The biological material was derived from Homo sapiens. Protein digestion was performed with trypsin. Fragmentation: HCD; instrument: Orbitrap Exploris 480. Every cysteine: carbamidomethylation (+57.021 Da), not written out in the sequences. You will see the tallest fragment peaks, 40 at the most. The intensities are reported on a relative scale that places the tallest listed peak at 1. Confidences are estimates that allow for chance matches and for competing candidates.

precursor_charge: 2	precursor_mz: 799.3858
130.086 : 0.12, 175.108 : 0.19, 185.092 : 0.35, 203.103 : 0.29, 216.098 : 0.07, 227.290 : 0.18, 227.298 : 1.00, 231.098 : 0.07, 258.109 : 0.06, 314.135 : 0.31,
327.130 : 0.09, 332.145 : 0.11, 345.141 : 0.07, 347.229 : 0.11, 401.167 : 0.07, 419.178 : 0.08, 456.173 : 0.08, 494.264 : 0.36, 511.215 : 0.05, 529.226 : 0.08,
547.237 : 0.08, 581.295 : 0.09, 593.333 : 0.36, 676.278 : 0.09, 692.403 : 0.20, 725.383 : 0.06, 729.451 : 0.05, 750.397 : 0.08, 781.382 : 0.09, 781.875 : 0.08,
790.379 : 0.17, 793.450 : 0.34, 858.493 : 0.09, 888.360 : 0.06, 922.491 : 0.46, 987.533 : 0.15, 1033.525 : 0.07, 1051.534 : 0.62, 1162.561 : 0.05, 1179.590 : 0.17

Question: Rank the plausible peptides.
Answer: TTESQEETVVM[+15.9949]SLK
Match probability: 0.99

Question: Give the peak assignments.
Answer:
- 347.229: y(3)
- 494.264: y(4)
- 593.333: y(5)
- 692.403: y(6)
- 793.450: y(7)
- 922.491: y(8)
- 1051.534: y(9)
- 1179.590: y(10)
- 203.103: b(2)
- 332.145: b(3)
- 419.178: b(4)
- 547.237: b(5)
- 676.278: b(6)
- 130.086: y(1)-NH3
- 729.451: y(7)-CH4SO
- 858.493: y(8)-CH4SO
- 987.533: y(9)-CH4SO
- 1033.525: y(9)-H2O
- 1162.561: y(10)-NH3
- 581.295: y(10)-H2O^2
- 185.092: b(2)-H2O
- 314.135: b(3)-H2O
- 401.167: b(4)-H2O
- 529.226: b(5)-H2O
- 888.360: b(8)-H2O
- 175.108: a(2)
- 790.379: parent-H2O^2
- 216.098: internal SQ
- 231.098: internal TE
- 258.109: internal QE
- 327.130: internal ESQ-H2O
- 345.141: internal ESQ

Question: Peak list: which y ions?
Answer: y3, y4, y5, y6, y7, y8, y9 and y10.

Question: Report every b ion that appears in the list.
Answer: b2, b3, b4, b5 and b6.

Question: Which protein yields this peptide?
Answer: Caldesmon (CALD1, Q05682), residues 216 to 229.